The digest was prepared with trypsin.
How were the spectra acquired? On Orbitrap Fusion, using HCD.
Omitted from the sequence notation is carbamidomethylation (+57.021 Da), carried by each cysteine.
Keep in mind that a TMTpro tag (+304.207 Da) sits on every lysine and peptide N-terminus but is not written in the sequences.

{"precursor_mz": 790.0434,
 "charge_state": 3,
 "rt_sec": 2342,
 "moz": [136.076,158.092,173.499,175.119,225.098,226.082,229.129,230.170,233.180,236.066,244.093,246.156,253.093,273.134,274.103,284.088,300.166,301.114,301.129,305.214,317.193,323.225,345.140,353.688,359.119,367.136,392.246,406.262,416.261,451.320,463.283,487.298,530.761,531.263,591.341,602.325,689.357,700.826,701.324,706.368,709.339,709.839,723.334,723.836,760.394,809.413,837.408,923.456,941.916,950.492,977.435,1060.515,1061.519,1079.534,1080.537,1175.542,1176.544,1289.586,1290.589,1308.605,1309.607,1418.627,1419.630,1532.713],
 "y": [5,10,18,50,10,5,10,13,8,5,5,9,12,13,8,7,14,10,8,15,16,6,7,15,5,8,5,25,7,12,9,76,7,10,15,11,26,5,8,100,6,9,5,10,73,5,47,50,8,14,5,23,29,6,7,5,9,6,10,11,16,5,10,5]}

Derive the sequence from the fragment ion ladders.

The precursor m/z of 790.0434 at charge 3+ translates to a neutral mass of 2367.108 Da.

y series | from C-terminus | start H2O + H+ (19.018):
y1 175.119: +156.101 = R
y2 246.156: +71.037 = A
y3 317.193: +71.037 = A
y4 416.261: +99.068 = V
y5 487.298: +71.037 = A
y6 602.325: +115.027 = D
y7 689.357: +87.032 = S
y8 760.394: +71.037 = A
y9 923.456: +163.062 = Y
y10 1060.515: +137.059 = H
y11 1175.542: +115.027 = D
y12 1289.586: +114.044 = N
y13 1418.627: +129.041 = E
The whole peptide (MH+) lies 949.49 above the last y ion, matching an open gap

The b series is read from the N-terminus and starts from a proton (1.007):
b1 406.262: +405.255 = T with the terminal +304.21
b2 463.283: +57.021 = G
b3 591.341: +128.058 = Q
b4 706.368: +115.027 = D
b5 837.408: +131.040 = M
b6 950.492: +113.084 = L/I
b7 1079.534: +129.042 = E
b9 1308.605: +229.071 = a gap, perhaps D + N

It matches TGQDMIENDHYASDAVAAR, which is 2367.109 Da by calculation. Caveat: nothing in these steps tells L from I.

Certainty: secure, 99%
Peak annotations:
136.076,imm Y
158.092,y1-NH3
175.119,y1
225.098,DH-CO internal
229.129,y2-NH3
244.093,QD internal
246.156,y2
253.093,DH internal
273.134,HY-CO internal
274.103,ASD internal
300.166,y3-NH3
301.114,GQD internal
301.129,HY internal
305.214,tag ion
317.193,y3
345.140,ASDA internal
359.119,END internal
367.136,NDH internal
406.262,b1
416.261,y4
463.283,b2
487.298,y5
530.761,y10(2+)
531.263,y10(2+) 13C
591.341,b3
602.325,y6
689.357,y7
706.368,b4
723.334,b10(2+)
760.394,y8
809.413,a5
837.408,b5
923.456,y9
950.492,b6
1060.515,y10
1061.519,b7-H2O
1079.534,b7
1080.537,b7 13C
1175.542,y11
1176.544,b8-NH3
1289.586,y12
1290.589,b9-H2O
1308.605,b9
1309.607,b9 13C
1418.627,y13